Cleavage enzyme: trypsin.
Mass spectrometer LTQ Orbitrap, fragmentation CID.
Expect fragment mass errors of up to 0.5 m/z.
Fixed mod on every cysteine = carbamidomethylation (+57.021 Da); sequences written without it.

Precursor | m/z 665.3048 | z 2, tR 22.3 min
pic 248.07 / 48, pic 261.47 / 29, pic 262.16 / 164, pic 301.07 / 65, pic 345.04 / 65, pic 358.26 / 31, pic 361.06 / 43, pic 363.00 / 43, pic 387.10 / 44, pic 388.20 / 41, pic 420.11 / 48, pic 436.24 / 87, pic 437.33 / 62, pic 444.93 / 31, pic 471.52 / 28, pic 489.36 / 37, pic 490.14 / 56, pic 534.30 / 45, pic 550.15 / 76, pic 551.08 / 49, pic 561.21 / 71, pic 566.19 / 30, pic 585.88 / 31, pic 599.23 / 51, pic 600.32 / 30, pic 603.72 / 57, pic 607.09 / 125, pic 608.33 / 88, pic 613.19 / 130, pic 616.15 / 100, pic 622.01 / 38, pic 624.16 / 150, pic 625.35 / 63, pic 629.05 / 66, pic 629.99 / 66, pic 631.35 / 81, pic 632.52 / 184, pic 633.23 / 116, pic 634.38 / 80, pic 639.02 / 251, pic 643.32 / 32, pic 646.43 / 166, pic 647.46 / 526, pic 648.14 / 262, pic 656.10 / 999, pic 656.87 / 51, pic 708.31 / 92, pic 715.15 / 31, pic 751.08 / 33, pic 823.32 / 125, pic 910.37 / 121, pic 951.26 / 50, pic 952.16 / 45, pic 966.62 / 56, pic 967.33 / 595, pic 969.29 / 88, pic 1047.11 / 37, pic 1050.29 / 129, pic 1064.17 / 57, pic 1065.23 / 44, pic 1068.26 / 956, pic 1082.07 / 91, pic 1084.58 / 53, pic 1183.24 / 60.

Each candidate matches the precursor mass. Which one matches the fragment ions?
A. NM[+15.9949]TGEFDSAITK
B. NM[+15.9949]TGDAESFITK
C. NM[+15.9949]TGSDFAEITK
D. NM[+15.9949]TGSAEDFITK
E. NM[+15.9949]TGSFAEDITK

C fits best. b and y ion matches: 14 for A, 13 for B, 18 for C, 14 for D and 14 for E.

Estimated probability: 0.99
Annotation:
248.07: y2 +TK
361.06: y3 +I
561.21: y5 +AE
708.31: y6 +F
823.32: y7 +D
910.37: y8 +S
967.33: y9 +G
1068.26: y10 +T
262.16: b2 +NM[+15.9949]
363.00: b3 +T
420.11: b4 +G
622.01: b6 +SD
969.29: b9 +FAE
345.04: b3-H2O
951.26: b9-H2O
656.10: p-H2O(2+)